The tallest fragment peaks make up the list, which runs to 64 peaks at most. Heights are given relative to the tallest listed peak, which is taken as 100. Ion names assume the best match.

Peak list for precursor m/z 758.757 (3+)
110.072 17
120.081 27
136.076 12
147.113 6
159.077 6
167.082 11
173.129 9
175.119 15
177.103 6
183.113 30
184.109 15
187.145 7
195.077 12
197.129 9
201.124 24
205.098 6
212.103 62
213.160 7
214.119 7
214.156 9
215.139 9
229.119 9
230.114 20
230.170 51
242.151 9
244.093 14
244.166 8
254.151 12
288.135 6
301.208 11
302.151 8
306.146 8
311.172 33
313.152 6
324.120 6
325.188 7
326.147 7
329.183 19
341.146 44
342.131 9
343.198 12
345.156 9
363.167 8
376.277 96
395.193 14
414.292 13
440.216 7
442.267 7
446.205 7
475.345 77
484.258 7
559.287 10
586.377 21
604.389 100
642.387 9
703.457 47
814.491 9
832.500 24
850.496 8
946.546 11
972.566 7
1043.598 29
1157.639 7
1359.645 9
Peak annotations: y1 376.277, y2 475.345, y3 604.389, y4 703.457, y5 832.500, y6 946.546, y7 1043.598, y8 1157.639, b2 201.124, b3 329.183, b4 442.267, y3-H2O 586.377, y5-H2O 814.491, b2-H2O 183.113, b3-H2O 311.172, a2 173.129, internal TG 159.077, internal GF-CO 177.103, internal NP-CO 184.109, internal LT-CO 187.145, internal LT-H2O 197.129, internal GF 205.098, internal NP 212.103, internal IV 213.160, internal VN 214.119, internal QL-CO 214.156, internal LT 215.139, internal EV 229.119, internal TQ 230.114, internal QL 242.151, internal NE 244.093, internal TGF-H2O 288.135, internal TGF 306.146, internal TQL-H2O 325.188, internal NPN 326.147, internal PNE 341.146, internal TQL 343.198, internal TGFG 363.167, internal PNEV 440.216, immonium F 120.081, intact tag 230.170
Plausible peptides:
* VTQLTGFGTIVNPNEVEVK(tmt) - 99%
Modifications: a TMT 6/10/11-plex tag on K19
Elemental formula: C99[13C]4H169N24[15N]O32
Monoisotopic mass: 2273.2470 Da
Matched intensity: 80%
Cleavages seen: 11 of 18
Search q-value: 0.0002
Protein match: Dihydrolipoyl dehydrogenase (Dld, Q9VVL7)
Location: 143-161
Measured neutral mass: 2273.249 Da

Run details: Material from Drosophila melanogaster was analysed. Sample conditions: extract: iPOND streptavidin pull-down of EdU-labelled nascent chromatin; multiplexed conditions: EdU pulse and thymidine chase replicates. Digestion enzyme: trypsin. Note that fragmentation was by HCD.